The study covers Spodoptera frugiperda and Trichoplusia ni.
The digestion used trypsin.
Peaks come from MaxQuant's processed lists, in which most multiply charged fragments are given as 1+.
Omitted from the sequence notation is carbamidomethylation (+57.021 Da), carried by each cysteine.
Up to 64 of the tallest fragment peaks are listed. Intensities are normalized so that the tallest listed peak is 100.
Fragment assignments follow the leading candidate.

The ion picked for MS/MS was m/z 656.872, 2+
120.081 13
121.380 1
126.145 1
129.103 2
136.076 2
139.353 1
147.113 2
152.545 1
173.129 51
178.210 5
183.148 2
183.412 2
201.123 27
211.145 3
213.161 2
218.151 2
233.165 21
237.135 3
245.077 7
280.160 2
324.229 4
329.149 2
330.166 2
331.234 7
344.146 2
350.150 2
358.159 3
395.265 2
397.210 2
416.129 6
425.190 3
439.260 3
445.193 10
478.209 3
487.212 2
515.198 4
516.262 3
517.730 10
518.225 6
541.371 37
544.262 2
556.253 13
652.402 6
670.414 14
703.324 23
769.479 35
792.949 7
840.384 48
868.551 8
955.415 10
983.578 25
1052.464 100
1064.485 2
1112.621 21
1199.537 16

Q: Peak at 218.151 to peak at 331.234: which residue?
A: Here the gap is 113.083, a match for leucine or isoleucine (L/I) with its residue mass of 113.084.

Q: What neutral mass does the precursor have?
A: Applying (m/z − 1.00728) × 2 yields 1311.729 Da.

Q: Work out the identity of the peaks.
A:
m/z 173.129: a2
m/z 541.371: y5
m/z 769.479: y7
m/z 201.123: b2
m/z 983.578: y9
m/z 1112.621: y10
m/z 670.414: y6
m/z 445.193: b4
m/z 868.551: y8
m/z 331.234: y3
m/z 245.077: int ED
m/z 324.229: int PII
m/z 211.145: int PI
m/z 358.159: int LED
m/z 395.265: int PIIA
m/z 147.113: y1
m/z 183.148: int PI-CO
m/z 330.166: b3
m/z 344.146: int EDV
m/z 218.151: y2
m/z 544.262: b5
m/z 129.103: y1-H2O

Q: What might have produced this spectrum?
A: SLEDVVQ[Deamidated]PIIAK
Probability correct: 99%
Other candidates: none

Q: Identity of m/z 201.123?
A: m/z 201.123 is labelled b2, which refers to the first 2 residues (SL), charge 1+.